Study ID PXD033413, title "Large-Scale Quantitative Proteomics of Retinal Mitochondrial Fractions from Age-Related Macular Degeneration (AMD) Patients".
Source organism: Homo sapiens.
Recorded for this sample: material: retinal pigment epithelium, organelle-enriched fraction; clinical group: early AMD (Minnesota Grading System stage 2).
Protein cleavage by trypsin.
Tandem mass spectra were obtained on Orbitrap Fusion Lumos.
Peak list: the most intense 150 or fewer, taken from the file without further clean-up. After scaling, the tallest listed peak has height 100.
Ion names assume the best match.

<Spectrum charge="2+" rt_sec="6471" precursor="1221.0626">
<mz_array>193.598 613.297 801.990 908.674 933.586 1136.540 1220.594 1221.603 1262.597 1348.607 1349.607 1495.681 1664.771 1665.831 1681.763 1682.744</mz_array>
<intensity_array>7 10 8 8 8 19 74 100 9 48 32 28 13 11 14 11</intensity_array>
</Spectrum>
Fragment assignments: y5 = 613.297 | y10 = 1136.540 | y12 = 1348.607 | y12 M+1 = 1349.607 | y13 = 1495.681 | y14 = 1681.763
Call: LVGESMAAWFPDGIHTDSSTYR as its M+1 isotope [0.60]; else none of these [0.40]
Measured neutral mass: 2440.111 Da (M+1 peak)